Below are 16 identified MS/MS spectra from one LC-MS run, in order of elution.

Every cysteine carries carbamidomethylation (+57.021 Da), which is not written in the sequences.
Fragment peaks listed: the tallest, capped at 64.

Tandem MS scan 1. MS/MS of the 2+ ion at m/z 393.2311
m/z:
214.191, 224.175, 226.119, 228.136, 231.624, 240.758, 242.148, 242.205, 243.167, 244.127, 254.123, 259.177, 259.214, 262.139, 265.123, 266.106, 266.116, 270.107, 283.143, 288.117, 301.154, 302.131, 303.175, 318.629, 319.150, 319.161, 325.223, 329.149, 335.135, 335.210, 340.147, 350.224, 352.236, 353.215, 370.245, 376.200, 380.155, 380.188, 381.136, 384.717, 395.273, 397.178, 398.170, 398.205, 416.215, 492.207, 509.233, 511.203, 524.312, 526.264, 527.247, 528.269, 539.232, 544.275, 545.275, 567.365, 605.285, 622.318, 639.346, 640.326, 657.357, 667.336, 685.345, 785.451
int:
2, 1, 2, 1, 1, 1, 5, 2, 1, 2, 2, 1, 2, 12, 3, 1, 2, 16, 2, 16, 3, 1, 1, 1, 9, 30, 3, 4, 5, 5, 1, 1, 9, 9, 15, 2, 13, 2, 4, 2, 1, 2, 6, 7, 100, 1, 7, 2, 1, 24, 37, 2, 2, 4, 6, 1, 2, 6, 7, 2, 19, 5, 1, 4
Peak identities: 262.139 y2 +DK, 319.161 y3 +G, 416.215 y4 +P, 544.275 y5 +Q, 657.357 y6 +L, 370.245 b3 +KLQ, 524.312 b5 +PG, 639.346 b6 +D, 244.127 y2-H2O, 301.154 y3-H2O, 302.131 y3-NH3, 398.205 y4-H2O, 526.264 y5-H2O, 527.247 y5-NH3, 640.326 y6-NH3, 224.175 b2-H2O, 352.236 b3-H2O, 353.215 b3-NH3, 622.318 b6-NH3, 214.191 a2, 384.717 precursor-NH3^2+, 785.451 precursor, 226.119 int QP, 242.148 int LQ, 270.107 int PGD, 398.170 int QPGD
Ranking:
- KLQPGDK: 99%
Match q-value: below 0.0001
Taxon: Caulobacter vibrioides
Precursor neutral mass: 784.448 Da
Order not shown by the fragments: none

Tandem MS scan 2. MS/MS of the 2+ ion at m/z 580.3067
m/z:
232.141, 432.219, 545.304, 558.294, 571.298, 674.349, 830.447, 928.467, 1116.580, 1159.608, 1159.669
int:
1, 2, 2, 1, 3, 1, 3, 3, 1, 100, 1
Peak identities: 232.141 y2 +GR, 432.219 y4 +AE, 545.304 y5 +I, 674.349 y6 +E, 830.447 y7 +R, 928.467 b8, 571.298 precursor-H2O^2+, 1159.608 precursor
Ranking:
- LTDREIAEGR: 90%
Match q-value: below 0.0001
Taxon: Caulobacter vibrioides
Precursor neutral mass: 1158.599 Da
Order not shown by the fragments: L1-D3, A7-E8, G9-R10

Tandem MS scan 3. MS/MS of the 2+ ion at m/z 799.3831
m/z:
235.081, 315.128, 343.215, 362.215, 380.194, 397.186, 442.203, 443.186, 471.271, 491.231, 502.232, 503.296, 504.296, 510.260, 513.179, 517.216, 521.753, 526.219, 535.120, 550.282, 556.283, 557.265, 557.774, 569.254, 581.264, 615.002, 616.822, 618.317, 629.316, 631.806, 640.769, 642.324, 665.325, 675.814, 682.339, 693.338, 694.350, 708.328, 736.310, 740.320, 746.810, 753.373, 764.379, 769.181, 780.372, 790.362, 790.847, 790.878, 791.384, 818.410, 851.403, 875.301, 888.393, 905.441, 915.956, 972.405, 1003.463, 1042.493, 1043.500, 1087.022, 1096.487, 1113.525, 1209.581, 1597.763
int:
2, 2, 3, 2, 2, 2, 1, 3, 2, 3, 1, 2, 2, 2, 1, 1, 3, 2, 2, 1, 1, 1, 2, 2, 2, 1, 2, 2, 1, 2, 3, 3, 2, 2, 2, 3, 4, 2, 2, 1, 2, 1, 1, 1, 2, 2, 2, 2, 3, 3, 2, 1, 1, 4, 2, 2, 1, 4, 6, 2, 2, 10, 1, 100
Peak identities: 503.296 y4, 618.317 y5 +D, 818.410 y7 +AE, 905.441 y8 +S, 1042.493 y9 +H, 521.753 y9^2+, 1113.525 y10 +A, 557.265 y10^2+, 642.324 y12^2+ +GI, 315.128 b4, 556.283 b7 +GIA, 693.338 b8 +H, 780.372 b9 +S, 851.403 b10 +A, 888.393 y8-NH3, 1096.487 y10-NH3, 1209.581 y11-NH3, 790.362 precursor-H2O^2+, 790.878 precursor-NH3^2+, 1597.763 precursor, 791.384 precursor-NH3^2+ isotope, 1043.500 y9 isotope
Ranking:
- AGADGIAHSAEDLSQR: 99%
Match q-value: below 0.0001
Taxon: Caulobacter vibrioides
Precursor neutral mass: 1596.752 Da
Order not shown by the fragments: A1-D4, G5-I6, L13-R16

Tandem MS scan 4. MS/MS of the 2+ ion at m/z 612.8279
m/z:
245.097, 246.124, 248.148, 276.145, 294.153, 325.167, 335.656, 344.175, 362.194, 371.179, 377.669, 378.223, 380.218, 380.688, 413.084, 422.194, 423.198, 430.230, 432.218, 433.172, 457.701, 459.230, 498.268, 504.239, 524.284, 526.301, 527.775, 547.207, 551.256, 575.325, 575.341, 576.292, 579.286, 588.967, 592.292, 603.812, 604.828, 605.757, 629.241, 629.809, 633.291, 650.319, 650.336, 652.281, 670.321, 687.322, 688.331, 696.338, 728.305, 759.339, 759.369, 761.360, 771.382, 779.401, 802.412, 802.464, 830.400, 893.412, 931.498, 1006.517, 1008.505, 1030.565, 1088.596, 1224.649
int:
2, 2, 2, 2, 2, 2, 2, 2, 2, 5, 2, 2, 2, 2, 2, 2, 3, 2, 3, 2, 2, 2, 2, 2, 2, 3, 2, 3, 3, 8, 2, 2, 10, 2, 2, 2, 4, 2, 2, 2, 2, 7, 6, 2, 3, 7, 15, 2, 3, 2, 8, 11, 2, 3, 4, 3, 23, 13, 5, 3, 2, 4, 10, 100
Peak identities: 575.325 y4, 802.464 y6 +QV, 931.498 y7 +E, 1030.565 y8 +V, 294.153 b3 +HGV, 423.198 b4 +E, 551.256 b5 +Q, 650.319 b6 +V, 344.175 y2-NH3, 276.145 b3-H2O, 633.291 b6-NH3, 603.812 precursor-H2O^2+, 1224.649 precursor
Ranking:
- HGVEQVTIWR: 90%
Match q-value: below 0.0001
Taxon: Caulobacter vibrioides
Precursor neutral mass: 1223.641 Da
Order not shown by the fragments: H1-G2, T7-R10

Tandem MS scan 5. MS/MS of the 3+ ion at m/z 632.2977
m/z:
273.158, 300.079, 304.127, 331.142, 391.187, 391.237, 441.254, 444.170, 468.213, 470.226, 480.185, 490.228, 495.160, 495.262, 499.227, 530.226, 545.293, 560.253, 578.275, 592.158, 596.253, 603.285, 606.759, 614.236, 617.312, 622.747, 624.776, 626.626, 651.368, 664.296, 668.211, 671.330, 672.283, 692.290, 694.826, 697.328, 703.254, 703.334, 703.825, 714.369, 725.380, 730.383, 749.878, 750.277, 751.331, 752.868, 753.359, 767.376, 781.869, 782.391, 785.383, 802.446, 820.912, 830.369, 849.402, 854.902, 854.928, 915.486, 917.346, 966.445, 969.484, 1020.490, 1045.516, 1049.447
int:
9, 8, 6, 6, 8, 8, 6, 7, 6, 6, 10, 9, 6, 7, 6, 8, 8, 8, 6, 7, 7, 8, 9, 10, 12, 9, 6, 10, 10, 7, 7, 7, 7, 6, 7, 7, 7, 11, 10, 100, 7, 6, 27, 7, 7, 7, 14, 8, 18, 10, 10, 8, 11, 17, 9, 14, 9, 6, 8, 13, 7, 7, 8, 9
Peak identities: 617.312 y5, 714.369 y6 +P, 703.334 y12^2+, 752.868 y13^2+ +V, 854.902 y15^2+ +FG, 490.228 b5, 692.290 b7 +DS, 697.328 y6-NH3, 671.330 y12-CH4SO^2+, 694.826 y12-NH3^2+, 664.296 a7, 626.626 precursor-NH3^3+
Ranking:
- DAFGVDSDM(+15.99)KVPAFSHR: 90%
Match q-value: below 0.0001
Taxon: Caulobacter vibrioides
Precursor neutral mass: 1893.871 Da
Order not shown by the fragments: D1-A2, F3-G4, D6-S7, D8-V11, A13-R17

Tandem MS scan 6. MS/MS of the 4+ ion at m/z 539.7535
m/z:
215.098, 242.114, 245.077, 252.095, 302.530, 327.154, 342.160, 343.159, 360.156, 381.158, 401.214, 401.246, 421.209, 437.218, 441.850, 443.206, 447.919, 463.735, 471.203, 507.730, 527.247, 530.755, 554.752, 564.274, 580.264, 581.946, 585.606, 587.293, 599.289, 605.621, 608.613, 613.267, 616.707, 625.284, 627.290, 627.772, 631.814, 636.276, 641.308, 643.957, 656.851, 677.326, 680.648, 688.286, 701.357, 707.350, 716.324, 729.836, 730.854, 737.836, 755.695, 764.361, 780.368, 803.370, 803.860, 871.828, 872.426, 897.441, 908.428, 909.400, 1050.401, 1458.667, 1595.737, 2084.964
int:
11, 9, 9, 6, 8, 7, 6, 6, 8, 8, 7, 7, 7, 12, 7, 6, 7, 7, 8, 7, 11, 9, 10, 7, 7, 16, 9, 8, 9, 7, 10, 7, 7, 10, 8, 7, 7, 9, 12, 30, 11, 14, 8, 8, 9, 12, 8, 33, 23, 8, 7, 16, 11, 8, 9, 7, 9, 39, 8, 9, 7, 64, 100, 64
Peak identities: 897.441 y8, 580.264 y10^2+ +FD, 1458.667 y13 +GLE, 729.836 y13^2+, 1595.737 y14 +H, 2084.964 y19, 343.159 b4, 636.276 y11-NH3^2+
Ranking:
- AGVDAFHGLEFDGGAHDRER: 90%
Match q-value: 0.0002
Taxon: Caulobacter vibrioides
Precursor neutral mass: 2154.985 Da
Order not shown by the fragments: G2-D4, A5-F6, G8-E10, F11-D12, G13-R20

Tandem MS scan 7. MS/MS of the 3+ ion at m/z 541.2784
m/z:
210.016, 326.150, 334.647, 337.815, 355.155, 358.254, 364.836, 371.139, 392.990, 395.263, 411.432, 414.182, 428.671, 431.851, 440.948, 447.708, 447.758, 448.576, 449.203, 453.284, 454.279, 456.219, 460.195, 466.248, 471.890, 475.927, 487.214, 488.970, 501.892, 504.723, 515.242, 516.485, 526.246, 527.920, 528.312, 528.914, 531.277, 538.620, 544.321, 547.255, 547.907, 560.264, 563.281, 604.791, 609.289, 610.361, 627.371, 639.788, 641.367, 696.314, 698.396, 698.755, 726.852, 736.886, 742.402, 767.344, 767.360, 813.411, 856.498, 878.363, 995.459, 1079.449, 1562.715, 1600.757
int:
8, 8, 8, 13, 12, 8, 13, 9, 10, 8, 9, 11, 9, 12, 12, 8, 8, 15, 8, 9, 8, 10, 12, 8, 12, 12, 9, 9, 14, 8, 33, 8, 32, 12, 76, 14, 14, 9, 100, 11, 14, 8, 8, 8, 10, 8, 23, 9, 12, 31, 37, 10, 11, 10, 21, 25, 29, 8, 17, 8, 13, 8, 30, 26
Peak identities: 528.312 y5, 627.371 y6 +V, 742.402 y7 +D, 696.314 b6, 767.344 b7 +A, 995.459 b9 +ID, 610.361 y6-NH3
Ranking:
- IHDVCAAIDVGPINK: 90%
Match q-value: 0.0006
Taxon: Caulobacter vibrioides
Precursor neutral mass: 1620.813 Da
Order not shown by the fragments: I1-A6, G11-K15

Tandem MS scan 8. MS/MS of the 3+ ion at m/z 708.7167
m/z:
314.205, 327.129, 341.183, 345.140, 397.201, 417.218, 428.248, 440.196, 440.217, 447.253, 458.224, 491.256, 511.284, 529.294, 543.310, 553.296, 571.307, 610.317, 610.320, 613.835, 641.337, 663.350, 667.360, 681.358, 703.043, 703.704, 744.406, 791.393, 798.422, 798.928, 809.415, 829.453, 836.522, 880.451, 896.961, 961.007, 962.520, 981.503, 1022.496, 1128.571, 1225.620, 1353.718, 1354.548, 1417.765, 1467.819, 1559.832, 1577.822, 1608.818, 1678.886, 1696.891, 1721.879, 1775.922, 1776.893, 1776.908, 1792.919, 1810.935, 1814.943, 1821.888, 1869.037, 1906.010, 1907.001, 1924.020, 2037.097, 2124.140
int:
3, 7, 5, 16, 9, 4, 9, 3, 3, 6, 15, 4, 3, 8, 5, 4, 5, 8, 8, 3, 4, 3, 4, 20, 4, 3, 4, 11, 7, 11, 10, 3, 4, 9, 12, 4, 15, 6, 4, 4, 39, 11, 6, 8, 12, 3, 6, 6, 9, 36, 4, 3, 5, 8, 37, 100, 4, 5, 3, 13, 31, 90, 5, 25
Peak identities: 447.253 y4, 610.320 y5 +Y, 681.358 y6 +A, 341.183 y6^2+, 809.415 y7 +Q, 880.451 y8 +A, 981.503 y9 +T, 491.256 y9^2+, 1128.571 y10 +F, 1225.620 y11 +P, 1353.718 y12 +K, 798.422 y14^2+ +EI, 1696.891 y15 +T, 1810.935 y16 +N, 1924.020 y17 +I, 962.520 y17^2+, 2037.097 y18 +L, 314.205 b3 +SLI, 428.248 b4 +N, 529.294 b5 +T, 961.007 b17^2+, 663.350 y6-H2O, 791.393 y7-H2O, 1577.822 y14-H2O, 1678.886 y15-H2O, 1792.919 y16-H2O, 896.961 y16-H2O^2+, 1906.010 y17-H2O, 1907.001 y17-NH3, 511.284 b5-H2O, 613.835 b11-H2O^2+, 703.043 precursor-NH3^3+, 2124.140 precursor, 327.129 int NTE-H2O, 345.140 int NTE, 458.224 int INTE, 798.928 y14^2+ isotope
Ranking:
- SLINTEIKPFTAQAYKDGK: 99%
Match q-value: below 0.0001
Taxon: Caulobacter vibrioides
Precursor neutral mass: 2123.128 Da
Order not shown by the fragments: E6-I7, K16-D17, G18-K19

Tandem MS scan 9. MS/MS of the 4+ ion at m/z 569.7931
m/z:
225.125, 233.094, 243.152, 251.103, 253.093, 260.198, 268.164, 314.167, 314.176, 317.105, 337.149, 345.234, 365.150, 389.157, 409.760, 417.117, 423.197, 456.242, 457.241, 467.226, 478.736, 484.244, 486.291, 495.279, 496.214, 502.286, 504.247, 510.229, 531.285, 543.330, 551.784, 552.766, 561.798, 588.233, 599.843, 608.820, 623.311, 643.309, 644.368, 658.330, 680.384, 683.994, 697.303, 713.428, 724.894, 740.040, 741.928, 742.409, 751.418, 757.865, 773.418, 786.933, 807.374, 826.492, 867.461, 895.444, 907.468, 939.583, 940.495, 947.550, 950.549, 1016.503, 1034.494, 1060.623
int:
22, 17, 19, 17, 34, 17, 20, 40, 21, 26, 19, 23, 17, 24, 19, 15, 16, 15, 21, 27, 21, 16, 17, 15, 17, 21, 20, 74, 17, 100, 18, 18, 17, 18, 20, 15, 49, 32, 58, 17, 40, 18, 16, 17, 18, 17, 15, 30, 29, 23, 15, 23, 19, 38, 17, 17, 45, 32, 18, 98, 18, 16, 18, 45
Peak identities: 543.330 y5, 680.384 y6 +H, 751.418 y7 +A, 947.550 y9 +PV, 1060.623 y10 +I, 1016.503 y19-NH3^2+
Ranking:
- NISDNYSDGLHIPVAHPGLTR: 90%
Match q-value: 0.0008
Taxon: Caulobacter vibrioides
Precursor neutral mass: 2275.143 Da
Order not shown by the fragments: N1-H11, P13-V14, P17-R21

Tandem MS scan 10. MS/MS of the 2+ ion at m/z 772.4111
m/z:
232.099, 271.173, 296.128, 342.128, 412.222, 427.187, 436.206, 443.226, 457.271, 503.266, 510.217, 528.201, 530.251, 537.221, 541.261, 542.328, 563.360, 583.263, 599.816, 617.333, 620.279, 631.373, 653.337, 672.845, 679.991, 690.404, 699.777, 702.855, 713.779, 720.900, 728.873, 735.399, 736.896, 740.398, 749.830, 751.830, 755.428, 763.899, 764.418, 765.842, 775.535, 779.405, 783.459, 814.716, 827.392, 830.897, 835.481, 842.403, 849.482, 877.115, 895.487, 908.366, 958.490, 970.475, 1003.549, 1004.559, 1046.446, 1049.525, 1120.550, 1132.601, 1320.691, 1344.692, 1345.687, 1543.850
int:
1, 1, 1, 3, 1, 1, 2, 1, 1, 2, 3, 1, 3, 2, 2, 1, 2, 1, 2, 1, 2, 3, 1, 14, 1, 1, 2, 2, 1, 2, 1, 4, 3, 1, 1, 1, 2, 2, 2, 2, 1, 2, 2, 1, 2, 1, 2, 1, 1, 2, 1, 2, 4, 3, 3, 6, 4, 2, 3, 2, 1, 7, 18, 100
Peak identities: 631.373 y5, 835.481 y7 +FG, 1003.549 y9 +PA, 1132.601 y10 +E, 1344.692 y12 +PD, 672.845 y12^2+, 736.896 y13^2+ +K, 412.222 b4, 541.261 b5 +E, 763.899 precursor-NH3^2+
Ranking:
- AKPDEPAFGLTLER: 90%
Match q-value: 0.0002
Taxon: Caulobacter vibrioides
Precursor neutral mass: 1542.808 Da
Order not shown by the fragments: P3-D4, P6-A7, F8-G9, L10-R14

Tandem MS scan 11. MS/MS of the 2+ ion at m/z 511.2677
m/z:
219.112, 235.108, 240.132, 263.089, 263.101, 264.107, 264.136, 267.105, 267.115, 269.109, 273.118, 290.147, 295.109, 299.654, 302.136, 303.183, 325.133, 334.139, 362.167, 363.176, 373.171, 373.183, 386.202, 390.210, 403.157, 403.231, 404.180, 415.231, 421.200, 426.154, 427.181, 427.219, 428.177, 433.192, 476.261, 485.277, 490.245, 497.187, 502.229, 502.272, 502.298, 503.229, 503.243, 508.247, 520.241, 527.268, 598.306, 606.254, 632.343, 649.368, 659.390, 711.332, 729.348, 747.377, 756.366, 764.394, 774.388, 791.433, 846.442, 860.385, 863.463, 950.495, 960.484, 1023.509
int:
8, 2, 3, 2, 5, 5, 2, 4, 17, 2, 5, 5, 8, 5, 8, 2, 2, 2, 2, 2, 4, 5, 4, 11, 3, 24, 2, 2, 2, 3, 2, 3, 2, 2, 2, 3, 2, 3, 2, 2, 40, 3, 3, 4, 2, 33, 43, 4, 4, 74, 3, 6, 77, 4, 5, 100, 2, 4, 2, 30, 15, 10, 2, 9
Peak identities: 290.147 y2 +DR, 403.231 y3 +L, 502.298 y4 +V, 649.368 y5 +F, 764.394 y6 +D, 863.463 y7 +V, 950.495 y8 +S, 373.171 b4, 520.241 b5 +F, 273.118 y2-NH3, 386.202 y3-NH3, 485.277 y4-NH3, 632.343 y5-NH3, 846.442 y7-NH3, 240.132 b3-H2O, 502.229 b5-H2O, 235.108 int DF-CO, 263.101 int DF, 302.136 int SVD
Ranking:
- ASVDFVLDR: 99%
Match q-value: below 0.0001
Taxon: Caulobacter vibrioides
Precursor neutral mass: 1020.521 Da
Order not shown by the fragments: D8-R9

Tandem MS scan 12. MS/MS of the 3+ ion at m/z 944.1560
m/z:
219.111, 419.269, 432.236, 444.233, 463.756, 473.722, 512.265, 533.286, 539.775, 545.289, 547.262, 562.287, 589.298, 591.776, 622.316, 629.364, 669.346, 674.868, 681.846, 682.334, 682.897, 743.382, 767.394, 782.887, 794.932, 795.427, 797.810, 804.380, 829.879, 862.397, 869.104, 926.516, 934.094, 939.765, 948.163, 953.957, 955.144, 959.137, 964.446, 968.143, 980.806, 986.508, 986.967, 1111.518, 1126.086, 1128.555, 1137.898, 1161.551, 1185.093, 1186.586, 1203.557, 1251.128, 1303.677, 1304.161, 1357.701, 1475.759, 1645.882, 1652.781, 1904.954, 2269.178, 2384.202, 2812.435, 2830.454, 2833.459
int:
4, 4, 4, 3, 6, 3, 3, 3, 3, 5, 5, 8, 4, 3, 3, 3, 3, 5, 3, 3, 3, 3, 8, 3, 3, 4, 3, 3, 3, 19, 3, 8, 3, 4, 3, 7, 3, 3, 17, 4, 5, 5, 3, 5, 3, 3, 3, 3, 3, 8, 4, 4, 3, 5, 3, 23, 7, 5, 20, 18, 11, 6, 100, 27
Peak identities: 629.364 y6, 926.516 y9 +PAE, 463.756 y9^2+, 1128.555 y11 +SD, 2269.178 y23, 2384.202 y24 +D, 562.287 b5, 539.775 b10^2+, 589.298 b11^2+ +V, 1475.759 b14 +AVQ, 794.932 b15^2+ +L, 1645.882 b16 +G, 1904.954 b19 +GSD, 512.265 y10-H2O^2+, 1111.518 y11-NH3, 669.346 y14-H2O^2+, 1126.086 y23-H2O^2+, 964.446 b9-NH3, 1185.093 b24-NH3^2+, 2830.454 precursor, 795.427 b15^2+ isotope
Ranking:
- LLGYDPGQHPVAVQLGGSDPAELAQAAR: 90%
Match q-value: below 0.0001
Taxon: Caulobacter vibrioides
Precursor neutral mass: 2829.446 Da
Order not shown by the fragments: L1-Y4, P6-P10, A12-Q14, S18-D19, P20-E22, L23-R28

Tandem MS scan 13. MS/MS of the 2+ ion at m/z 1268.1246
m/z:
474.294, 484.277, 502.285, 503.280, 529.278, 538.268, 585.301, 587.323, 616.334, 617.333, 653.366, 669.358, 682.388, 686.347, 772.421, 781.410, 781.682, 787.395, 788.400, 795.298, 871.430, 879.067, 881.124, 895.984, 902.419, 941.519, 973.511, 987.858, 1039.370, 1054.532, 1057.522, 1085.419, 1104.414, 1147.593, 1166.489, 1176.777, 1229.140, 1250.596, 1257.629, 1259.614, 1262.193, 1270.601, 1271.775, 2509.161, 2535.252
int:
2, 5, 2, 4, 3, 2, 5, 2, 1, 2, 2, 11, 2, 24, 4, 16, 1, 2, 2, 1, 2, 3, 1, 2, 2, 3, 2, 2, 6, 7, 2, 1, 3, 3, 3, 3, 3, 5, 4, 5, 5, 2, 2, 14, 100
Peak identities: 585.301 y5, 686.347 y6 +T, 787.395 y7 +T, 902.419 y8 +D, 1054.532 y19^2+, 669.358 b8, 538.268 b7-H2O, 1259.614 precursor-NH3^2+, 2535.252 precursor
Ranking:
- IADAGGAICINSIYLTDTTPSPER: 90%
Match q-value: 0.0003
Taxon: Caulobacter vibrioides
Precursor neutral mass: 2534.235 Da
Order not shown by the fragments: I1-G5, G6-I8, C9-T16, P20-R24

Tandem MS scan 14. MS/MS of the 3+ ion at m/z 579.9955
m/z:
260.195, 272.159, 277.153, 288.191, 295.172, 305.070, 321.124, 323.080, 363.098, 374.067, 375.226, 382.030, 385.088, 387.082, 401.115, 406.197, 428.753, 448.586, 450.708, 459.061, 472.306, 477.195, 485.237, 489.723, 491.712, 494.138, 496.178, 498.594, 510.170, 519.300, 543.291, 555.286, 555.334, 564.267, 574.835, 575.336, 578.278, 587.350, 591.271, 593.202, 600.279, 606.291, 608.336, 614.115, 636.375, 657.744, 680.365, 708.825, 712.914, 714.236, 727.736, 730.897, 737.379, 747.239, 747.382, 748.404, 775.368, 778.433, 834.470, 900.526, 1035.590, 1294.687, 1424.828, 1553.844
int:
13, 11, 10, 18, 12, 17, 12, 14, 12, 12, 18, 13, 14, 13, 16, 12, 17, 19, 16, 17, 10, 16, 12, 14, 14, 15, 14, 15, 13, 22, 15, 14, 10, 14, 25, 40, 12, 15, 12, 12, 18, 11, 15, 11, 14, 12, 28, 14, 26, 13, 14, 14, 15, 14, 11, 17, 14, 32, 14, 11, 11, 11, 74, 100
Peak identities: 260.195 y2 +LK, 737.379 y6, 1035.590 y9 +GLK, 574.835 y10^2+ +L, 1424.828 y12 +YL, 712.914 y12^2+, 1553.844 y13 +E, 730.897 b13-H2O^2+, 406.197 int LEY
Ranking:
- ALEYLLGLKDQSFLK: 90%
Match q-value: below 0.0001
Taxon: Caulobacter vibrioides
Precursor neutral mass: 1736.965 Da
Order not shown by the fragments: A1-L2, Y4-L5, G7-K9, D10-F13, L14-K15

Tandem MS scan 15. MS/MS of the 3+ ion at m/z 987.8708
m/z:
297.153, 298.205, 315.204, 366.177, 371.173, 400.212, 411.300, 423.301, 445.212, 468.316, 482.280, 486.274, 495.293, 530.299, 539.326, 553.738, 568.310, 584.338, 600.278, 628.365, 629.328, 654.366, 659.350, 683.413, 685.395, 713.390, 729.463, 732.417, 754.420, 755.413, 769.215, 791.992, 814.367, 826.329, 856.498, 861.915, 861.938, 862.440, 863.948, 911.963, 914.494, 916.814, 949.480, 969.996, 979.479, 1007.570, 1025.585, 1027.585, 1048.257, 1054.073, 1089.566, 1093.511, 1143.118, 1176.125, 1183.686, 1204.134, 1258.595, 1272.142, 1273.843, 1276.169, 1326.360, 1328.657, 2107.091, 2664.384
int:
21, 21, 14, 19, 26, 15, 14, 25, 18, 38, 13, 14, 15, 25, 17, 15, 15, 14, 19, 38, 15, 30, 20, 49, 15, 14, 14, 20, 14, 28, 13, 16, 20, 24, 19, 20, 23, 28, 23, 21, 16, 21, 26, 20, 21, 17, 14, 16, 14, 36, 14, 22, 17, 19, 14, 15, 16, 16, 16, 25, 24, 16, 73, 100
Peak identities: 729.463 y6, 861.938 y15^2+, 2107.091 y19, 1054.073 y19^2+, 1089.566 y20^2+ +A, 1204.134 y23^2+ +GAT, 1276.169 y25^2+ +GS, 2664.384 y26 +I, 411.300 b4, 468.316 b5 +G, 683.413 b8 +SGA, 1027.585 b12, 366.177 int EHV, 862.440 y15^2+ isotope
Ranking:
- VVVIGSGATAATLVPNIAGDCEHVTLLQR: 90%
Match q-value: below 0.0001
Taxon: Caulobacter vibrioides
Precursor neutral mass: 2960.591 Da
Order not shown by the fragments: G7-A8, A11-T12, L13-V14, P15-H23, V24-R29

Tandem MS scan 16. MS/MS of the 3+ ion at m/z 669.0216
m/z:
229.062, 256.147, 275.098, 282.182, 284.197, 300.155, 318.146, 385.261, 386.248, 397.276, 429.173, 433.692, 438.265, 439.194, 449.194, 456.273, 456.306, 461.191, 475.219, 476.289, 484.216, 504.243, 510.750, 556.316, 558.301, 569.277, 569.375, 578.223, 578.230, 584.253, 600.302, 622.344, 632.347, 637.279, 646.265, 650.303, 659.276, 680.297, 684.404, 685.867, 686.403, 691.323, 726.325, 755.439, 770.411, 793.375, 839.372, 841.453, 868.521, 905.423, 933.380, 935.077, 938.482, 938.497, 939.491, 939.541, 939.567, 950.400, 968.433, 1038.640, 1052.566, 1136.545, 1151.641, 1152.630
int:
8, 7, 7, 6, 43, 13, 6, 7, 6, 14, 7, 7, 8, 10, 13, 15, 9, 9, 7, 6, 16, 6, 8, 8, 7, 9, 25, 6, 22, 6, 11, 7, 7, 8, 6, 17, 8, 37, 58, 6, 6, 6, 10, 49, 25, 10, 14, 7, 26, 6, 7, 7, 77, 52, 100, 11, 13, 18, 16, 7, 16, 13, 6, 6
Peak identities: 385.261 y3 +LPR, 569.375 y5 +IA, 684.404 y6 +D, 755.439 y7 +A, 868.521 y8 +L, 939.567 y9 +A, 1038.640 y10 +V, 439.194 b3 +YQF, 839.372 b7, 632.347 y13-NH3^2+, 275.098 b2-NH3, 950.400 b9-NH3, 282.182 int ALP, 284.197 int VAL, 300.155 int LAD
Ranking:
- YQFSQANAGVALADIALPR: 99%
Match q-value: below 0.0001
Taxon: Caulobacter vibrioides
Precursor neutral mass: 2004.043 Da
Order not shown by the fragments: Y1-F3, S4-N7, A8-G9, I15-A16, L17-R19

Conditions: The sample originates from Caulobacter vibrioides NA1000. Conditions of this sample: strain: NA1000; material: whole cells. The proteins had been digested by trypsin. The instrument used was timsTOF Pro.